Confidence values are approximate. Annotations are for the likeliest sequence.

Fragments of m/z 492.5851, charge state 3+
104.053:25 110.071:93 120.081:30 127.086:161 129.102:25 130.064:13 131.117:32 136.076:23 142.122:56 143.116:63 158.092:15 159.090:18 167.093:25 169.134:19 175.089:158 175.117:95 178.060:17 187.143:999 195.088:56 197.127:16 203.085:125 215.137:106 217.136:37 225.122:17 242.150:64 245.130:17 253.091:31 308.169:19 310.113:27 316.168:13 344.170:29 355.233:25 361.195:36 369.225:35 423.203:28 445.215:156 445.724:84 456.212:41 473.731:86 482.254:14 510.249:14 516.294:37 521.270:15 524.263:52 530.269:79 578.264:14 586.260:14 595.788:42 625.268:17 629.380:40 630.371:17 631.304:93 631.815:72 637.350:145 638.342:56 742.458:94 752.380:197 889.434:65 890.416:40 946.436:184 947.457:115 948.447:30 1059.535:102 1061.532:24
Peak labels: imm. M at 104.053; imm. H at 110.071; imm. Y at 136.076; y1-NH3+ at 158.092; imm. W at 159.090; internal GH-CO at 167.093; internal AM-CO at 175.089; y1+ at 175.117; a2+ at 187.143; internal GH at 195.088; b2-H2O+ at 197.127; internal AM at 203.085; b2+ at 215.137; internal ML-CO at 217.136; internal ML at 245.130; internal HD at 253.091; internal LGH at 308.169; internal GHD at 310.113; internal IAM at 316.168; y2-NH3+ at 344.170; y2+ at 361.195; y6++ at 445.215; y7++ at 473.731; y8-H2O++ at 521.270; y3+ at 524.263; y8++ at 530.269; y9++ at 595.788; y10++ at 631.304; y4+ at 637.350; y5+ at 752.380; y6+ at 889.434; y7+ at 946.436; y8+ at 1059.535
Candidates:
  TIAMLGHDLYWR (0.99)
Modified residues: none | Calculated mass: 1474.7391 Da | Mass error: -3.8 ppm | Bond coverage: 10 of 11 | Protein: Phosphatidylinositol transfer protein CSR1 (CSR1, Q06705) | Protein positions: 126-137 | Protein's organism: Saccharomyces cerevisiae | Stretches of unproven order: T1-I2

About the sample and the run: Source organism: Saccharomyces cerevisiae. Experimental condition: strain: S288c (ATCC 204508); material: tryptic digest of whole cells with spiked-in protein digests; spike-in mixture: sample 1. The digestion used trypsin. The mass spectrometer used was Q Exactive, with HCD as the fragmentation method.